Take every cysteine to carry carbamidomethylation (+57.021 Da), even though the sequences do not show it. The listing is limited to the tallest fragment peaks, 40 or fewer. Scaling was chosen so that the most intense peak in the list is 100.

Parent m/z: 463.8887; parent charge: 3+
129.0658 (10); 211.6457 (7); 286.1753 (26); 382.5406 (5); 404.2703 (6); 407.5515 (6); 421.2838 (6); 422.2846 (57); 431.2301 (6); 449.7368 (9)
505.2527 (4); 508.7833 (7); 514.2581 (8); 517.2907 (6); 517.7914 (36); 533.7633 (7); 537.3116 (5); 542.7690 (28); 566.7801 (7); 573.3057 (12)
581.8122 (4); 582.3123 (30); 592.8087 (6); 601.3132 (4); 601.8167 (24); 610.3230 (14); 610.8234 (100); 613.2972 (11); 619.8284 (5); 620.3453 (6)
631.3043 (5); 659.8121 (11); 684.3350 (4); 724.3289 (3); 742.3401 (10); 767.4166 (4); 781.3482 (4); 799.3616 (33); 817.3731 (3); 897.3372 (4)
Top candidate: AGETR[Label:13C(6)15N(4)]FT[Phospho]DTR[Label:13C(6)15N(4)]K[Label:13C(6)15N(2)] (favoured); else AGET[Phospho]R[Label:13C(6)15N(4)]FTDTR[Label:13C(6)15N(4)]K[Label:13C(6)15N(2)] (outside chance)
The doubt is over which residue is modified.
Protein: Elongation factor 2 (EEF2, P13639) | Protein's organism: Homo sapiens
Identified fragments, assuming the first:
m/z 610.8234: y10-H3PO4++
m/z 422.2846: y3
m/z 517.7914: y8-H3PO4++
m/z 582.3123: y9-H3PO4++
m/z 659.8121: y10++
m/z 129.0658: b2
m/z 211.6457: y3++
m/z 566.7801: y8++
m/z 620.3453: y5-H3PO4
m/z 404.2703: y3-H2O
m/z 431.2301: prec-H3PO4+++
m/z 537.3116: y4
m/z 631.3043: y9++
m/z 767.4166: y6-H3PO4

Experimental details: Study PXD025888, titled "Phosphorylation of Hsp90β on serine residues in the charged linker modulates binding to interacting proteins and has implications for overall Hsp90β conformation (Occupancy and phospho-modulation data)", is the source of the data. Sample species: Homo sapiens. The instrument in this experiment was Orbitrap Fusion.